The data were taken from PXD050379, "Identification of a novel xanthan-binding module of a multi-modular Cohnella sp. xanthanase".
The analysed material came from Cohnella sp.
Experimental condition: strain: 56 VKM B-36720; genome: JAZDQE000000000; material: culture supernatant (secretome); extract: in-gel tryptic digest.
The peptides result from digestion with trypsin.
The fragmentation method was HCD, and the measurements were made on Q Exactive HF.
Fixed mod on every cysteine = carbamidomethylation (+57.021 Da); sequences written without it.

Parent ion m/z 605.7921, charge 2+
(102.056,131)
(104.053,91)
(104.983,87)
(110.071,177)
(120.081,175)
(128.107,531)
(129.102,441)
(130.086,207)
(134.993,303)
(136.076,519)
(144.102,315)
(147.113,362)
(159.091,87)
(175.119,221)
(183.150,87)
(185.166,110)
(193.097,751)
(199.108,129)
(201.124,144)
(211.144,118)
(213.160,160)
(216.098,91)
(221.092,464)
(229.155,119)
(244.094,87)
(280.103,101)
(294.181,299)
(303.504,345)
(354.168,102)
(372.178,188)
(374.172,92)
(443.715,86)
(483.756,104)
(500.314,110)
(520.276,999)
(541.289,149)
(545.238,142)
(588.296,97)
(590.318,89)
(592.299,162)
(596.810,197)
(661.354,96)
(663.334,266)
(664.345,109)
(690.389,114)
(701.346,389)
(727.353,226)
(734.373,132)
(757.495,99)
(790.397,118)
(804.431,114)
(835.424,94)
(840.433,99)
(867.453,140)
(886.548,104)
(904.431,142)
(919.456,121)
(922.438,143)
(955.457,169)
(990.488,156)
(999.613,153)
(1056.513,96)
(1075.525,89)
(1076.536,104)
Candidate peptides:
- GYADNGIPEFK (very high, 99%)
Modifications: none | Formula: C55H79N13O18 | Precursor mass error: +2.5 ppm | From protein: Aminotransferase (KB449_16280, A0ABT6TII2) | Measured neutral mass: 1209.570 Da | Order taken from the database: G1-Y2, G6-I7, P8-E9
Peak annotations: {"102.06": "Imm-E", "120.08": "Imm-F", "129.10": "y1-H2O", "130.09": "y1-NH3", "136.08": "Imm-Y", "147.11": "y1", "193.10": "a2", "221.09": "b2", "294.18": "y2", "374.17": "internal-PEF", "520.28": "y4", "690.39": "y6", "804.43": "y7", "919.46": "y8", "990.49": "y9"}